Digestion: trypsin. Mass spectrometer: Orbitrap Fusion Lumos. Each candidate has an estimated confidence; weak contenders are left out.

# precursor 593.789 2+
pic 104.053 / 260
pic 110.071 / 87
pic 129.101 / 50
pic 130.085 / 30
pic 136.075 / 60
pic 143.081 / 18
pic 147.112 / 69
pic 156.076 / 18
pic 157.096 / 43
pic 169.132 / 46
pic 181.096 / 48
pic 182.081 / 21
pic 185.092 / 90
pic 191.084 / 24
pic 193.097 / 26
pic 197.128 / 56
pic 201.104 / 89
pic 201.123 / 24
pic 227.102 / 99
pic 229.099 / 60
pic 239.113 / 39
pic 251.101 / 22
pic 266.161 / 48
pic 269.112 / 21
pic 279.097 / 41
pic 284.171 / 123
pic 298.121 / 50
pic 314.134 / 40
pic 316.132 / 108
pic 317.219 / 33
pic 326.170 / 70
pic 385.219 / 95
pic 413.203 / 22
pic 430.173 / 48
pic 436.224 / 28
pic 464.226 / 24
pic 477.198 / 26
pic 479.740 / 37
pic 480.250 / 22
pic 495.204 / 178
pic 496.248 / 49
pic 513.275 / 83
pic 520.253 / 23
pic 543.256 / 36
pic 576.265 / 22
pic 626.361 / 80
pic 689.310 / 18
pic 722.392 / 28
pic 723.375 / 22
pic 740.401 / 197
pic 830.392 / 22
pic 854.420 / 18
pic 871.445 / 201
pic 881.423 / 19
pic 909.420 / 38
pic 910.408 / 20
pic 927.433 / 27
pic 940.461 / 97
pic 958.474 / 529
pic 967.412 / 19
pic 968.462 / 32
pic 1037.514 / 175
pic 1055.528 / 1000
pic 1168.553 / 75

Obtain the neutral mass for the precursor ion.
The value is 1185.563 Da, the product of (m/z − 1.00728) and 2.

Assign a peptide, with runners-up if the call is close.
MPSMNIQTHK
Confidence: almost certain
Alternatives: none in contention

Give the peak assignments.
* 104.053 = immonium M
* 110.071 = immonium H
* 129.101 = y1-H2O
* 130.085 = y1-NH3
* 147.112 = y1
* 157.096 = PS-CO internal
* 185.092 = PS internal
* 201.104 = a2
* 229.099 = b2
* 239.113 = TH internal
* 266.161 = y2-H2O
* 284.171 = y2
* 298.121 = b3-H2O
* 316.132 = b3
* 385.219 = y3
* 430.173 = PSMN internal
* 436.224 = y7++
* 479.740 = y8++
* 496.248 = y4-NH3
* 513.275 = y4
* 543.256 = PSMNI internal
* 626.361 = y5
* 722.392 = y6-H2O
* 723.375 = y6-NH3
* 740.401 = y6
* 854.420 = y7-NH3
* 871.445 = y7
* 940.461 = y8-H2O
* 958.474 = y8
* 1037.514 = y9-H2O
* 1055.528 = y9

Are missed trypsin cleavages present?
No, none.

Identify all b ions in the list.
b2 and b3.